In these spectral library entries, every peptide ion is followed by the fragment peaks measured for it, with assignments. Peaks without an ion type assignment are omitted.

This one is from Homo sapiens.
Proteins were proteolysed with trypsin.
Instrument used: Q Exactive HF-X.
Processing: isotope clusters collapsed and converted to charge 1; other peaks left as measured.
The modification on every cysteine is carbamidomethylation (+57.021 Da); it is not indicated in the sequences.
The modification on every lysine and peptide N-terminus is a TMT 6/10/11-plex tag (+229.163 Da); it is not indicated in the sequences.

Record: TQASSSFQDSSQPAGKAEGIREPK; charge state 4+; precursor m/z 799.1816
1711.031 ... 100 y12
120.081 ... 21 imm F
2013.154 ... 20 y15
791.412 ... 18 b6
928.580 ... 14 y6
230.171 ... 14 cleaved tag
2128.184 ... 14 y16
773.401 ... 13 b6-H2O
1926.122 ... 13 y14
1694.005 ... 13 y12-NH3
1822.069 ... 12 y13-NH3
938.481 ... 11 b7
617.347 ... 11 b4
1181.567 ... 10 b9
473.330 ... 9 y2
704.380 ... 9 b5
101.071 ... 8 imm Q
530.315 ... 8 b3
1839.091 ... 7 y13
2256.243 ... 7 y17
1542.942 ... 7 y10
1007.080 ... 6 y15²⁺
920.470 ... 6 b7-H2O
1613.978 ... 6 y11
459.277 ... 5 b2
244.093 ... 5 internal-QD
1996.131 ... 5 y15-NH3
1066.539 ... 5 b8
331.219 ... 4 b1
686.369 ... 4 b5-H2O
2403.310 ... 3 y18
391.162 ... 3 internal-FQD
276.135 ... 3 internal-FQ
1268.599 ... 3 b10
2110.160 ... 3 y16-H2O
763.417 ... 3 a6
2863.491 ... 2 y23
2238.216 ... 2 y17-H2O
1355.634 ... 2 b11
1337.617 ... 2 b11-H2O
783.459 ... 2 internal-PAGKAE
2664.405 ... 2 y21
910.486 ... 2 a7
2266.142 ... 2 b18
2845.478 ... 2 y23-H2O
376.277 ... 2 y1
175.072 ... 2 internal-SS
1483.689 ... 2 b12
ID confidence: very high, 99%